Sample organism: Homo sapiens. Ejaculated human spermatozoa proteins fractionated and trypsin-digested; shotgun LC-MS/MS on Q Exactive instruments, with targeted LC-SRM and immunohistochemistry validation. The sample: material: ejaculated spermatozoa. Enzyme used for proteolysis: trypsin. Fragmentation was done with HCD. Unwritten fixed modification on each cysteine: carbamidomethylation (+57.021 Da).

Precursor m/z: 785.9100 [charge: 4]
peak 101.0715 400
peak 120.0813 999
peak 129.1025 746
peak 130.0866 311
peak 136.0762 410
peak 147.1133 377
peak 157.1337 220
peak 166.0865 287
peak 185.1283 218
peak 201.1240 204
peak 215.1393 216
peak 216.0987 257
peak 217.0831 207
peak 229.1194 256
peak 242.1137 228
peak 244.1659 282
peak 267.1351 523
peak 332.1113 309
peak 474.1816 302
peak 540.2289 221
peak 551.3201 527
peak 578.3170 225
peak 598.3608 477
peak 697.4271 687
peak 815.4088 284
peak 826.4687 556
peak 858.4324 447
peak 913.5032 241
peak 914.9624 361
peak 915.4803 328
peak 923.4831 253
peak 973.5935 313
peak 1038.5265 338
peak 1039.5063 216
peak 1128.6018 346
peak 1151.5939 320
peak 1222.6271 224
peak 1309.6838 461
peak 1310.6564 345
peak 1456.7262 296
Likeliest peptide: KIQEVVESSQLALSTAFSALDKEDTGFVK
Est. probability: 90%
Modified residues: none; Chemical formula: C139H226N34O48; Matched intensity: 70%; Protein: EF-hand calcium-binding domain-containing protein 6 (EFCAB6, Q5THR3); Protein positions: 1062-1090; Observed mass: 3139.611 Da
Peak assignments:
ion	m/z
y1	147.1133
y5	551.3201
y8	923.4831
y9	1038.5265
y10	1151.5939
y11	1222.6271
y12	1309.6838
y13	1456.7262
y16++	858.4324
y17++	914.9624
y23+++	815.4088
b5	598.3608
b6	697.4271
b7	826.4687
b8	913.5032
b10	1128.6018
y1-H2O	129.1025
y1-NH3	130.0866
int. LA-CO	157.1337
int. LA	185.1283
int. LS	201.1240
int. SQ	216.0987
int. ES	217.0831
int. EV	229.1194
imm(Q)	101.0715
imm(F)	120.0813